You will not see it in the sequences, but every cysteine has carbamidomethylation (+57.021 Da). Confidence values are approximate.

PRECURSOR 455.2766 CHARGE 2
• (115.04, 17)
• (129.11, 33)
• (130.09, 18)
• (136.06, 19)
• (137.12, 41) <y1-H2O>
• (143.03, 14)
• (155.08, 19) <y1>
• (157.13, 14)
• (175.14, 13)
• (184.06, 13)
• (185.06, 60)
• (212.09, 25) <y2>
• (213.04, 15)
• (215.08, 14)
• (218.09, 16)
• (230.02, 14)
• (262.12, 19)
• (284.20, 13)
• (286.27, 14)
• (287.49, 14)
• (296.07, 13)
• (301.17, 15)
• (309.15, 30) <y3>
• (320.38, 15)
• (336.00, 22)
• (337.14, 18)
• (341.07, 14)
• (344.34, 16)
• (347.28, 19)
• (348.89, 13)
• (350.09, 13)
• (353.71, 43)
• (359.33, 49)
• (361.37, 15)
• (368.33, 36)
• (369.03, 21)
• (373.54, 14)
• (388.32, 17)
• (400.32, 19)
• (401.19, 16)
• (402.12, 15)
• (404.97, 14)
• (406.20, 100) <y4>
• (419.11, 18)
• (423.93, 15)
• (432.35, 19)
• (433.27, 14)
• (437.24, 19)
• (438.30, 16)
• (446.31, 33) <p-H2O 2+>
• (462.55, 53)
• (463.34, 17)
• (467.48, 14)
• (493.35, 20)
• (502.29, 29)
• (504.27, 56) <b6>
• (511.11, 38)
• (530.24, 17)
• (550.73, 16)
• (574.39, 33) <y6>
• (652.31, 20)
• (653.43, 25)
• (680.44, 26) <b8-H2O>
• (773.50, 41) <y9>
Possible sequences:
* K(+8.01)GAAPAPPGK(+8.01) (secure)
Molecular formula: C28[13C]12H68N8[15N]4O11; Bonds covered: 6 of 9; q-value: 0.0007; Neutral mass: 908.539 Da; Residues the ladder does not order: G2-A4, P5-A6

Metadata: Species sampled: Homo sapiens. The sample: strain: HEK293 Flp-In T-REx; material: whole cell lysate; medium: SILAC DMEM high glucose with 10% dialyzed FBS; time: 72 h after siRNA transfection; silac mix: TRABD siRNA versus non-targeting siRNA. Digestion protease: trypsin. Spectra were acquired by HCD fragmentation; the instrument was Orbitrap Ascend. Fragment tolerance: 0.5 m/z.